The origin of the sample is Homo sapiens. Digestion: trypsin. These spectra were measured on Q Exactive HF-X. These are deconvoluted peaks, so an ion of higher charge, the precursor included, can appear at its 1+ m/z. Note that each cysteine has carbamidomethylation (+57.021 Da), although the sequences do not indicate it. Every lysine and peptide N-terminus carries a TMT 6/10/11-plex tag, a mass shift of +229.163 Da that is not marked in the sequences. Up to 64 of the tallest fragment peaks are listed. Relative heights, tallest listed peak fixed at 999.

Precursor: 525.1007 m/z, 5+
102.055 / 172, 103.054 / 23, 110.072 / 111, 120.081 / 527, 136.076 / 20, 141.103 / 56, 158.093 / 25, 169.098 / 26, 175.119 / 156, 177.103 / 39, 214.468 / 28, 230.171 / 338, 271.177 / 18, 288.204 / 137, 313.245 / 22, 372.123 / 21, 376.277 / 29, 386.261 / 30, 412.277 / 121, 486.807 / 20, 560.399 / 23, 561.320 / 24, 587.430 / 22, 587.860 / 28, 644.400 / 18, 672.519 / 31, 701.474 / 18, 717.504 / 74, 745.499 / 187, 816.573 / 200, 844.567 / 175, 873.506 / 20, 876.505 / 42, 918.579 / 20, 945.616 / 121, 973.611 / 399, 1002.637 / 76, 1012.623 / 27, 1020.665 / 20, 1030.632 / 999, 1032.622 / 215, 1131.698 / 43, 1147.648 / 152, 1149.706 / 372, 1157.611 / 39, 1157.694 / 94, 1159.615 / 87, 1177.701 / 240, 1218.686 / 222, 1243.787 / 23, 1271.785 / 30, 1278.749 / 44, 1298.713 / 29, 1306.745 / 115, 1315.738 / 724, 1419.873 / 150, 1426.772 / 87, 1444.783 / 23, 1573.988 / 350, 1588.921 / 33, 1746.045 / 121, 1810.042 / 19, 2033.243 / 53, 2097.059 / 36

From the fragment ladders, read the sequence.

The precursor sits at m/z 525.1007 with charge 5+, so the neutral mass is 2620.467 Da.

With water plus a proton (19.018) as the starting point, the y ladder from the C-terminus reads:
y1 175.119: +156.101 = R
y2 288.204: +113.085 = L/I
y4 561.320: +273.116 = a gap that fits C(+57.02) + L/I, or S + W (order open)
y5 918.579: +357.259 = K(+229.16)
y6 1032.622: +114.043 = N
y7 1147.648: +115.026 = D
y8 1218.686: +71.038 = A
y9 1315.738: +97.052 = P
y10 1444.783: +129.045 = E
Going from the last y ion to the whole peptide (MH+): 1176.69 = a gap of unknown composition

b-ion series, N-terminus onward, starting at 1.007 (a proton):
b1 587.430: +586.423 = K(+229.16) with the terminal +229.16
b3 745.499: +158.069 = a gap that fits A + S, or G + T (order open)
b4 844.567: +99.068 = V
b5 973.611: +129.044 = E
b6 1030.632: +57.021 = G
b7 1177.701: +147.069 = F
b8 1306.745: +129.044 = E

So far the sequence reads K[158.069 Da]VEGFEPADNK[273.116 Da]LR, with masses in place of the unread parts. L is written for L/I.

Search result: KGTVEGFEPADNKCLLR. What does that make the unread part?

158.069 Da is GT, whose residues add up to 158.069.
273.116 Da is C[Carbamidomethyl]L, whose residues add up to 273.115.
Peptide mass: 2620.462 Da (calculated).

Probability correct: 99%
Matched peaks: 1030.63 b6 | 1315.74 y9 | 120.08 imm(F) | 973.61 b5 | 1149.71 a7 | 230.17 intact tag | 1177.70 b7 | 1218.69 y8 | 1032.62 y6 | 816.57 a4 | 745.50 b3 | 844.57 b4 | 102.06 imm(E) | 175.12 y1 | 1147.65 y7 | 288.20 y2 | 945.62 a5 | 1306.75 b8 | 1426.77 y10-H2O | 1002.64 a6 | 717.50 a3 | 141.10 PA-CO internal | 1278.75 a8 | 1298.71 y9-NH3 | 1012.62 b6-H2O | 169.10 PA internal | 158.09 y1-NH3 | 561.32 y4 | 1444.78 y10 | 587.43 b1 | 918.58 y5 | 271.18 y2-NH3